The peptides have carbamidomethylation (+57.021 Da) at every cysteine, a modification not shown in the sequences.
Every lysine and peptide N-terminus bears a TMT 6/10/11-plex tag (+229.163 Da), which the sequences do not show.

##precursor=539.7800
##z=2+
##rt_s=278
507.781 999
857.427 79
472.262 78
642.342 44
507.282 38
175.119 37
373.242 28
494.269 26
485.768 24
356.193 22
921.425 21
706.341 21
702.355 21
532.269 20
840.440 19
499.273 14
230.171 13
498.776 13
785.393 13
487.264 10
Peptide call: M(+15.99)NTNPTR 90%
Modifications: oxidation on M1
Calculated monoisotopic mass: 1077.5440 Da
Cleavages seen: 4 of 6
Observed mass: 1077.545 Da
Order not shown by the fragments: N2-T3, P5-T6
Assigned peaks: 175.119 -> y1 | 487.264 -> y4 | 702.355 -> y6 | 706.341 -> b4 | 356.193 -> y3-NH3 | 642.342 -> b4-CH4SO | 785.393 -> b5-H2O | 840.440 -> b6-CH4SO | 507.781 -> precursor-CH4SO++ | 230.171 -> whole tag

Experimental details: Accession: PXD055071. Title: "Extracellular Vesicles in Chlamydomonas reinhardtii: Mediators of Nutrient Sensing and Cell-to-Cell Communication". The sample was prepared from Chlamydomonas reinhardtii. Experimental condition: material: extracellular vesicles from culture medium. The digest was prepared with trypsin. The fragmentation method was HCD, and the measurements were made on Orbitrap Fusion.